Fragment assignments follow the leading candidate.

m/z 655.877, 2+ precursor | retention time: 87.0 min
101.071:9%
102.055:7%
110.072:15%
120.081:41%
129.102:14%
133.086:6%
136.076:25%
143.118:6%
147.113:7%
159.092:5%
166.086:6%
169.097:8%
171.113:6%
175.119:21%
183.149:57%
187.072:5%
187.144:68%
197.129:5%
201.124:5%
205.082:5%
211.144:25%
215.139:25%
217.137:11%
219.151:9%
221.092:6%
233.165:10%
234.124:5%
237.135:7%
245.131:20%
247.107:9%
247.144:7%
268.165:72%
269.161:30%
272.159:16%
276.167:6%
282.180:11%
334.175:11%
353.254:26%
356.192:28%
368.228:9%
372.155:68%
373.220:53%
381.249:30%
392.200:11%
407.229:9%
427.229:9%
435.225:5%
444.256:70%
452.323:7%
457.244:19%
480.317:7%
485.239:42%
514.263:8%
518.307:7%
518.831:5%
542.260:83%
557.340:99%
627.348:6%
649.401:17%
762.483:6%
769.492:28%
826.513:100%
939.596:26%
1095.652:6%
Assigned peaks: [(175.119, "y1+ +R"), (276.167, "y2+ +T"), (373.220, "y3+ +P"), (444.256, "y4+ +A"), (557.340, "y5+ +L"), (769.492, "y7+ +LV"), (826.513, "y8+ +G"), (939.596, "y9+ +L"), (518.831, "y10++ +P"), (372.155, "b3+ +(-17.03)-QYP"), (485.239, "b4+ +L"), (542.260, "b5+ +G"), (356.192, "y3-NH3+"), (427.229, "y4-NH3+"), (247.107, "a2+"), (457.244, "a4+"), (514.263, "a5+"), (143.118, "internal LG-CO"), (169.097, "internal AP"), (171.113, "internal LG"), (183.149, "internal PL-CO"), (211.144, "internal PL"), (268.165, "internal PLG"), (282.180, "internal LAP"), (381.249, "internal PLGL"), (480.317, "internal PLGLV"), (101.071, "imm(Q)"), (136.076, "imm(Y)")]
Call: (-17.03)-QYPLGLVLAPTR, very strong
PTMs: cyclisation to pyroglutamate on the N-terminus; Cleavages seen: 9 of 11; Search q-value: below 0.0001; Order not fixed by the main ion series: Q1-Y2, L6-V7

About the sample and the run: Sample source (organism): Drosophila melanogaster. Cleavage enzyme: trypsin. Acquisition: HCD on Q Exactive.